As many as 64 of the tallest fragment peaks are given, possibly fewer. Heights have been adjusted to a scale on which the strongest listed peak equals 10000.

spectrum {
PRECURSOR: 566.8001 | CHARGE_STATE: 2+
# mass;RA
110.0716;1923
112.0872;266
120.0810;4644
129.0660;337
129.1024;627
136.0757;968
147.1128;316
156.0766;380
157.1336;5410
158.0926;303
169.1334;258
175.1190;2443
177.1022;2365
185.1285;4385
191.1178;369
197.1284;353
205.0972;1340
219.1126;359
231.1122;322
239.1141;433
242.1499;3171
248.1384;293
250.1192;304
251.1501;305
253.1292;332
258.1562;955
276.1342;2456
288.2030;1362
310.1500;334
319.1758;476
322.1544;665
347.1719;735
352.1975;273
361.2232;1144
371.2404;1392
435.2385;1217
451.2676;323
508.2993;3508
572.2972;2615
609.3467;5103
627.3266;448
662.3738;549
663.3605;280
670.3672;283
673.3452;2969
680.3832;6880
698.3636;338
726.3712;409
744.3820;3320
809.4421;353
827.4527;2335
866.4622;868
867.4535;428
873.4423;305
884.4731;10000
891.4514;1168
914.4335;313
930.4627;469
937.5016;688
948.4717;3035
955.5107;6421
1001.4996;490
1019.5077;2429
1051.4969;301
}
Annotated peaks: 175.1190 = y1, 322.1544 = y2, 435.2385 = y3, 572.2972 = y4, 673.3452 = y5, 744.3820 = y6, 891.4514 = y7, 948.4717 = y8, 1019.5077 = y9, 185.1285 = b2, 242.1499 = b3, 698.3636 = b7, 158.0926 = y1-NH3, 258.1562 = y2-CH4SO, 371.2404 = y3-CH4SO, 508.2993 = y4-CH4SO, 609.3467 = y5-CH4SO, 680.3832 = y6-CH4SO, 726.3712 = y6-H2O, 827.4527 = y7-CH4SO, 873.4423 = y7-H2O, 884.4731 = y8-CH4SO, 930.4627 = y8-H2O, 955.5107 = y9-CH4SO, 1001.4996 = y9-H2O, 157.1336 = a2, 670.3672 = a7, 129.0660 = internal AG, 177.1022 = internal GF-CO, 191.1178 = internal FA-CO, 205.0972 = internal GF, 219.1126 = internal FA, 239.1141 = internal TH, 251.1501 = internal HL, 276.1342 = internal AGF, 310.1500 = internal ATH, 347.1719 = internal AGFA, 352.1975 = internal THL, 110.0716 = immonium H, 112.0872 = immonium R-NH3, 120.0810 = immonium F
ID: IAGFATHLM(+15.99)R
P(correct): 0.99
Runners-up: none
Molecular formula: C50H81N15O13S; Calculated mass: 1131.5859 Da; Matched intensity: 88%; Observed mass: 1131.586 Da

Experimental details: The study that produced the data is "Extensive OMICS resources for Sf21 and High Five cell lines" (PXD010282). Species in the dataset: Spodoptera frugiperda and Trichoplusia ni. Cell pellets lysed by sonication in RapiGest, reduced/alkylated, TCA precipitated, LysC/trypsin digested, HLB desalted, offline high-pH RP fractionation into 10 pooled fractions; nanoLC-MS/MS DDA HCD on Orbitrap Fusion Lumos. Experimental condition: strain: Sf21; material: cells; extract: tryptic peptides, high pH reversed-phase prefractionated; method: MaxQuant Andromeda peak list, HCD FTMS. Digestion was done with trypsin. Note that fragments of known charge are reported as if singly charged.